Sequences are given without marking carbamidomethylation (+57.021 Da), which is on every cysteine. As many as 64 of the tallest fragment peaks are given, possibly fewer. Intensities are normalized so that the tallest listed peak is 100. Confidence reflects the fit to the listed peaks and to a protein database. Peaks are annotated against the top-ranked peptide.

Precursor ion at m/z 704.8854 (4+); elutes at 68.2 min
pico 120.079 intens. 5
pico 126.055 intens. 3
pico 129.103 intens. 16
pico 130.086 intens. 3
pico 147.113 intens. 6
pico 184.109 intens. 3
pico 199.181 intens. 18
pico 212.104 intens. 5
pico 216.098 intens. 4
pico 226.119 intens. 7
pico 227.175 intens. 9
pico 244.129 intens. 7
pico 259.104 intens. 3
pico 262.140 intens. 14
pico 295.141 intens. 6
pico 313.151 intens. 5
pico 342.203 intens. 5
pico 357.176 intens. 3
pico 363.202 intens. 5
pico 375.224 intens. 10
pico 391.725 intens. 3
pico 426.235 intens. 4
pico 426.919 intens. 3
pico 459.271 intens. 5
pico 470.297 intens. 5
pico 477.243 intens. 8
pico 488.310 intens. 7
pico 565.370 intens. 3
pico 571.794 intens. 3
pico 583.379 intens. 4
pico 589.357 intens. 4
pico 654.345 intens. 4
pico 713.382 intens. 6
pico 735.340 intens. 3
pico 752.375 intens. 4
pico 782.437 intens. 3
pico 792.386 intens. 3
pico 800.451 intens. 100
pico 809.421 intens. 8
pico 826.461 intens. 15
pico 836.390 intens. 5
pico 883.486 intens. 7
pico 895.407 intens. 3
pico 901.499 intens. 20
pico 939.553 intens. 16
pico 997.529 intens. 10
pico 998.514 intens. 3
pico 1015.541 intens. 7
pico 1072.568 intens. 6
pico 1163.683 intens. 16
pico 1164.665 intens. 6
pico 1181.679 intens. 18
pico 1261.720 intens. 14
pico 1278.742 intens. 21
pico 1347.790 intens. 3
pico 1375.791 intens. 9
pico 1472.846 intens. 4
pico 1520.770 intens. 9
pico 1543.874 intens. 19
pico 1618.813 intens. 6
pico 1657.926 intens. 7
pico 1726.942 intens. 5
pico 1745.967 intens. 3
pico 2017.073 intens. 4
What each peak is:
| m/z | ion |
|---|---|
| 129.103 | y1-H2O |
| 130.086 | y1-NH3 |
| 147.113 | y1 |
| 184.109 | int(NP-CO) |
| 199.181 | a2 |
| 212.104 | int(NP) |
| 216.098 | int(NT) |
| 227.175 | b2 |
| 244.129 | y2-H2O |
| 259.104 | int(NSG) |
| 262.140 | y2 |
| 295.141 | int(NTP-H2O) |
| 313.151 | int(NTP) |
| 342.203 | b3 |
| 357.176 | int(INE) |
| 363.202 | int(PPPA) |
| 375.224 | y3 |
| 391.725 | y7-H2O++ |
| 426.235 | int(PNTL) |
| 426.919 | b11+++ |
| 459.271 | b12+++ |
| 470.297 | b4 |
| 477.243 | int(PPPAN) |
| 488.310 | y4 |
| 565.370 | b5-H2O |
| 571.794 | y11-NH3++ |
| 583.379 | b5 |
| 589.357 | y5 |
| 654.345 | int(PNTLLD) |
| 782.437 | y7-H2O |
| 800.451 | y7 |
| 809.421 | y16-H2O++ |
| 826.461 | b7 |
| 883.486 | y8-H2O |
| 901.499 | y8 |
| 939.553 | b8 |
| 997.529 | y9-H2O |
| 998.514 | y9-NH3 |
| 1015.541 | y9 |
| 1072.568 | y10 |
| 1163.683 | b10-H2O |
| 1164.665 | b10-NH3 |
| 1181.679 | b10 |
| 1261.720 | b11-NH3 |
| 1278.742 | b11 |
| 1375.791 | b12 |
| 1472.846 | b13 |
| 1520.770 | y15-H2O |
| 1543.874 | b14 |
| 1618.813 | y16-NH3 |
| 1657.926 | b15 |
| 1726.942 | b16-H2O |
| 2017.073 | b19 |
Best candidate: LLDKINEIKNPPPANSGNTPNTLLDK
Match probability: 0.99
PTMs: none | Elemental formula: C123H206N34O41 | Theoretical neutral mass: 2815.5080 Da | Explained intensity: 92% | Bonds covered: 21 of 25 | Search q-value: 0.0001 | Protein: Merozoite surface protein 1 (MSP1, Q8I0U8) | Protein positions: 333-358 | Taxon: Plasmodium falciparum | Residues the ladder does not order: N6-E7, K9-N10, P20-N21

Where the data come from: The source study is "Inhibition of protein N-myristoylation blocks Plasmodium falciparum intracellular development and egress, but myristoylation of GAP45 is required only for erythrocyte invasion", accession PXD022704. Sample source (organism): Plasmodium falciparum 3D7. Experimental condition: strain: 3D7; material: schizont-stage parasites (saponin-lysed infected erythrocytes); treatment: vehicle (DMSO); time: 11 hours labelling, 34 to 45 hours post-invasion; medium: RPMI 1640 with Albumax II; extract: YnMyr-labelled proteins, neutravidin enriched. For digestion, trypsin was used. MS used: Q Exactive.